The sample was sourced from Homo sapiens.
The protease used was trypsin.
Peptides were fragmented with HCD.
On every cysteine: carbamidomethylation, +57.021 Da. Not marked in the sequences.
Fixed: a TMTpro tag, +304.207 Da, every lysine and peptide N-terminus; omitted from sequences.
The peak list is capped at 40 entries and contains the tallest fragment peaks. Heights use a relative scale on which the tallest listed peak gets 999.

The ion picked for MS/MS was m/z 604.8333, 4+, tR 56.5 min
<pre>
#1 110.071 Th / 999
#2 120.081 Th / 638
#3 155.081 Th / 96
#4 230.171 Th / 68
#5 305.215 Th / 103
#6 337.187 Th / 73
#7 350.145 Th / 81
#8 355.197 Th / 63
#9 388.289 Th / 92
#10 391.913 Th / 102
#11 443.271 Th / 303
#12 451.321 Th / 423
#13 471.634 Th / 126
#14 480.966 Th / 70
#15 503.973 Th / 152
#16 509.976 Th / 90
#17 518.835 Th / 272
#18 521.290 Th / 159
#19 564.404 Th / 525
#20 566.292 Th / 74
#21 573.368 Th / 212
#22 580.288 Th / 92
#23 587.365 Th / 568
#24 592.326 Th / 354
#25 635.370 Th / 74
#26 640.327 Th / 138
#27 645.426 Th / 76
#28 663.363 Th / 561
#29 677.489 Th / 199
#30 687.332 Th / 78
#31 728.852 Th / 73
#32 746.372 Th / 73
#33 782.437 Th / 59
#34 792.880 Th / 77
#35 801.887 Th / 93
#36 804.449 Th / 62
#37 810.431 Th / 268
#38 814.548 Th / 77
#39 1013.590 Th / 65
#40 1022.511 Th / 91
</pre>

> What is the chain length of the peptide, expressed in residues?
A total of 16 residues.

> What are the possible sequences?
1) SEAAFPDHVDTQHLIK | 0.99

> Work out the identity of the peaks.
[(451.321, "y1"), (564.404, "y2"), (677.489, "y3"), (814.548, "y4"), (521.290, "b2"), (592.326, "b3"), (663.363, "b4"), (810.431, "b5"), (1022.511, "b7"), (580.288, "b8++"), (687.332, "b10++"), (801.887, "b12++"), (728.852, "b11-H2O++"), (792.880, "b12-H2O++"), (635.370, "a4"), (782.437, "a5"), (350.145, "internal-PDH"), (110.071, "H immonium"), (120.081, "F immonium"), (305.215, "tag ion")]

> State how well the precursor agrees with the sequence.
Since the calculated m/z is 604.8334, the error works out to -0.1 ppm.

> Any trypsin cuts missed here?
None.